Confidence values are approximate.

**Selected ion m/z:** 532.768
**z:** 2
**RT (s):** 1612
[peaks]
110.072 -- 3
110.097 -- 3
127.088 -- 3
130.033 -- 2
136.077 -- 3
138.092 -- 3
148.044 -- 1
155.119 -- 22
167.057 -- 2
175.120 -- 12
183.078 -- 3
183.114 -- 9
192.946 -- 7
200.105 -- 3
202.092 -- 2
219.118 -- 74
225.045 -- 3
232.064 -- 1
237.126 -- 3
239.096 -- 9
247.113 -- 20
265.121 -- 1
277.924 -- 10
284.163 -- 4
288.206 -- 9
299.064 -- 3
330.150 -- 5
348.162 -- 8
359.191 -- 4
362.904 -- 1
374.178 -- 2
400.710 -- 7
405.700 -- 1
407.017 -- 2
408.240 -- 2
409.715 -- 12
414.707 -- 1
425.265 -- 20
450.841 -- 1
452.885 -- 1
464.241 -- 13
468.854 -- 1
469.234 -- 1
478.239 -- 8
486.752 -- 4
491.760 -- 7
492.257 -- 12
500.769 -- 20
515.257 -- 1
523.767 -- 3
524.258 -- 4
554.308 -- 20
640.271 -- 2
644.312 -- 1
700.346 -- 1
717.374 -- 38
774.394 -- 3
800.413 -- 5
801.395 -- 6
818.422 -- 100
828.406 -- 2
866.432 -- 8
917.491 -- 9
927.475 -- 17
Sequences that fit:
  M[Oxidation]VTYEHLR | firm
Modified residues: oxidation on M1
Calculated mass: 1063.5121 Da
Explained intensity: 71%
Protein match: Mitochondrial uncoupling protein 4 (SLC25A27, O95847)
Residues: 106-113
Protein's organism: Homo sapiens
Observed mass: 1063.521 Da
Stretches of unproven order: none
Fragment assignments:
818.422	y6
219.118	a2
717.374	y5
247.113	b2
425.265	y3
500.769	p-CH4SO++
554.308	y4
175.120	y1
409.715	y6++
917.491	y7
183.114	b2-CH4SO
288.206	y2
348.162	b3
400.710	y6-H2O++
801.395	y6-NH3
800.413	y6-H2O
330.150	b3-H2O
284.163	b3-CH4SO
359.191	y5++
524.258	p-NH3++
136.077	immonium Y
523.767	p-H2O++
237.126	internal-TY-CO
110.072	immonium H
408.240	y3-NH3
640.271	b5
265.121	internal-TY
700.346	y5-NH3

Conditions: Source organism: Homo sapiens. enzyme=trypsin. These are HCD spectra.